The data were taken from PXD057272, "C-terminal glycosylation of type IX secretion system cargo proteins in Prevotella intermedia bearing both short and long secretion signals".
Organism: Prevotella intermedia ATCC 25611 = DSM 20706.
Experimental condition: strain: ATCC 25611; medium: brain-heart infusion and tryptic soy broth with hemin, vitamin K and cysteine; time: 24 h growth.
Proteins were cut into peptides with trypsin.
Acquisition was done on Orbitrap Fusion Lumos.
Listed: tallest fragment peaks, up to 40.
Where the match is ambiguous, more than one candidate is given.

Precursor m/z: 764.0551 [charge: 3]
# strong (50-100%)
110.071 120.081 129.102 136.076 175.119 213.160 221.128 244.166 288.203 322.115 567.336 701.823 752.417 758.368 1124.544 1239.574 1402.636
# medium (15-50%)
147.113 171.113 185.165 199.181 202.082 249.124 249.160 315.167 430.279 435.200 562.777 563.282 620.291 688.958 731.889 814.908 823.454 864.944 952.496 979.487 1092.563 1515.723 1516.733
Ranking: {"FTSNIVLLYDGDEAGQHAALR": "very high, 99%"}
Elemental formula: C101H156N28O33
Calculated monoisotopic mass: 2289.1390 Da
Error: +2.0 ppm
Bonds covered: 14 of 20
Protein's organism: Prevotella intermedia
Neutral mass: 2289.143 Da
Stretches of unproven order: F1-T2, S3-I5, G11-D12, G15-Q16
Peak assignments: y(1)+ +R at 175.12, y(2)+ +L at 288.20, y(4)+ +AA at 430.28, y(5)+ +H at 567.34, y(7)+ +GQ at 752.42, y(8)+ +A at 823.45, y(9)+ +E at 952.50, y(11)+ +GD at 1124.54, y(11)++ at 562.78, y(12)+ +D at 1239.57, y(12)++ at 620.29, y(13)+ +Y at 1402.64, y(13)++ at 701.82, y(14)+ +L at 1515.72, y(14)++ at 758.37, y(15)++ +L at 814.91, b(2)+ +FT at 249.12, b(5)+ +SNI at 563.28, a(2)+ at 221.13, int IV-CO at 185.17, int SN at 202.08, int IV at 213.16, int SNI at 315.17, immonium H at 110.07, immonium F at 120.08, immonium Y at 136.08, y(14)+ 13C at 1516.73